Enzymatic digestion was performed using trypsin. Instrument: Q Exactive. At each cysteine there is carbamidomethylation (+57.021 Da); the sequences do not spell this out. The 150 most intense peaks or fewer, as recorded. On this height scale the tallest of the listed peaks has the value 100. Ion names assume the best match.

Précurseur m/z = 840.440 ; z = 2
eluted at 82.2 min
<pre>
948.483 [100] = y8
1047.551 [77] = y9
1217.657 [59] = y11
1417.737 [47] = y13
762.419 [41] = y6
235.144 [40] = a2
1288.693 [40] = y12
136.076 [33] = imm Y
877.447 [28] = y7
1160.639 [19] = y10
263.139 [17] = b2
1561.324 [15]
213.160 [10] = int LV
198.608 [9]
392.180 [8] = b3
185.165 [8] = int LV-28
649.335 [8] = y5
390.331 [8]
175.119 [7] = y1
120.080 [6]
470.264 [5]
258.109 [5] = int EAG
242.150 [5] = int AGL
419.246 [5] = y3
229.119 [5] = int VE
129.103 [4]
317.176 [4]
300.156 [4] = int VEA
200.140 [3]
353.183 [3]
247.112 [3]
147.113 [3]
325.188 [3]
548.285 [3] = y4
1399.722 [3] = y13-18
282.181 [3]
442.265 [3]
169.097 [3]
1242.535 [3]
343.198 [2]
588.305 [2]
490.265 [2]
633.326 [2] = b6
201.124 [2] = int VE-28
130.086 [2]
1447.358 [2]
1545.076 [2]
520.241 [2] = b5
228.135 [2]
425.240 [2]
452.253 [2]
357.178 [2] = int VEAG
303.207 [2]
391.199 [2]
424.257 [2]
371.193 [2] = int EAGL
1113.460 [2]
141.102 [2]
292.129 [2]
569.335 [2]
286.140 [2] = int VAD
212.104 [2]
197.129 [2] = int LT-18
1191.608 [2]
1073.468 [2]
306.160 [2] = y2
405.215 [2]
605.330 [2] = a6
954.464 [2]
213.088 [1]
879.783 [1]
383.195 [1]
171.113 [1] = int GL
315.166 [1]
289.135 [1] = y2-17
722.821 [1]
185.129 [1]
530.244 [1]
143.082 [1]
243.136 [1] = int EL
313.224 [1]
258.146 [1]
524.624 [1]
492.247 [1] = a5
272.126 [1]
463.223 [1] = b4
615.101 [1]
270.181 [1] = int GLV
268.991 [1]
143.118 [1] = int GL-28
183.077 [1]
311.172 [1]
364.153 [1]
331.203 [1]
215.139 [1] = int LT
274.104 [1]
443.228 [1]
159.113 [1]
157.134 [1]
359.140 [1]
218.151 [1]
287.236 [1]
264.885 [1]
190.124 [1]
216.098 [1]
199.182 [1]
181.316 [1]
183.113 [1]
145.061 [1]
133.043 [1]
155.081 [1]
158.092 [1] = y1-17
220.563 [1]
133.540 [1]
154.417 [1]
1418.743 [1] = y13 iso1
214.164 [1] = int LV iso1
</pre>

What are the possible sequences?
YVEAGLVADLTELMR
P(correct): 99%